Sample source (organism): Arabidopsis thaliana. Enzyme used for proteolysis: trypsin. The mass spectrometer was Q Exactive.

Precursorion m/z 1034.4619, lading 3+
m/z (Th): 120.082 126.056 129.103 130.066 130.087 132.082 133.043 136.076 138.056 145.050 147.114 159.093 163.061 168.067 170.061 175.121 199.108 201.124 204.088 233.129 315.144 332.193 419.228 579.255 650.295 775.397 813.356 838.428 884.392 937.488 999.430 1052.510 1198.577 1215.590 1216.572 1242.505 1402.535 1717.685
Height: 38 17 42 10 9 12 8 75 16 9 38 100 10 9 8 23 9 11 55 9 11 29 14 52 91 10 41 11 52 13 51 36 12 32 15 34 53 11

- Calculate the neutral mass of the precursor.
  Multiplying (m/z − 1.00728) by 3 gives a neutral mass of 3100.364 Da.

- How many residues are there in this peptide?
  A total of 27 residues.

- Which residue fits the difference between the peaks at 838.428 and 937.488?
  Peak-to-peak difference 99.060; matches valine (V), residue mass 99.068.

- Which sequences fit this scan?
  1) VLGPDVQEVDYVAWQC[Carbamidomethyl]DQDAYAC[Carbamidomethyl]SGQK, very strong

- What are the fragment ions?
  y1-H2O 129.103
y1-NH3 130.087
C(cam) immonium 133.043
Y immonium 136.076
y1 147.114
W immonium 159.093
internal WQ 315.144
y3 332.193
y4 419.228
y5 579.255
y6 650.295
y7 813.356
b8 838.428
y8 884.392
b9 937.488
y9 999.430
b11-NH3 1198.577
b11 1215.590
y11 1242.505
y12 1402.535

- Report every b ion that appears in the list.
  b8, b9 and b11.

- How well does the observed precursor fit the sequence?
  +3.1 ppm, based on a calculated m/z of 1034.4587.